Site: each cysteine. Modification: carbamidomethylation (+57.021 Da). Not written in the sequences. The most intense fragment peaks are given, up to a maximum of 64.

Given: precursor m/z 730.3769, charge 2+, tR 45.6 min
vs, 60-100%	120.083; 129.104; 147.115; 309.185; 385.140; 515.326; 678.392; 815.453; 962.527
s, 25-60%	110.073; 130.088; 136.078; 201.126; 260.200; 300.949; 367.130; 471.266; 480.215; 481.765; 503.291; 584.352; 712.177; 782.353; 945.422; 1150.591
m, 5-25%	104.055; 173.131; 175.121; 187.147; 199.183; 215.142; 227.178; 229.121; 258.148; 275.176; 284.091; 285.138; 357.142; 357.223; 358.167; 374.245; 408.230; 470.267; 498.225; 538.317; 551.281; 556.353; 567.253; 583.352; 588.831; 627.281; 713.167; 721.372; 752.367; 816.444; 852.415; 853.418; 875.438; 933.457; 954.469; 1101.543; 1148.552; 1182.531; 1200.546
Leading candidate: N(-nh3)GETIFHYPASLK
Probability: 70%
Also possible: n/a
Explained peaks: 110.073 -> immonium H; 120.083 -> immonium F; 129.104 -> y1-H2O+; 130.088 -> y1-NH3+; 136.078 -> immonium Y; 147.115 -> y1+; 173.131 -> int(SL-CO); 187.147 -> int(TI-CO); 201.126 -> int(SL); 215.142 -> int(TI); 260.200 -> y2+; 284.091 -> b3+; 285.138 -> int(FH); 367.130 -> b4-H2O+; 385.140 -> b4+; 408.230 -> y7++; 480.215 -> b5-H2O+; 481.765 -> y8++; 498.225 -> b5+; 515.326 -> y5+; 588.831 -> y10++; 627.281 -> b6-H2O+; 678.392 -> y6+; 721.372 -> parent-H2O++; 782.353 -> b7+; 815.453 -> y7+; 945.422 -> b8+; 962.527 -> y8+; 1182.531 -> b11-H2O+; 1200.546 -> b11+

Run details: Digested with trypsin. Fragmentation was carried out by HCD, with Q Exactive HF-X as the instrument.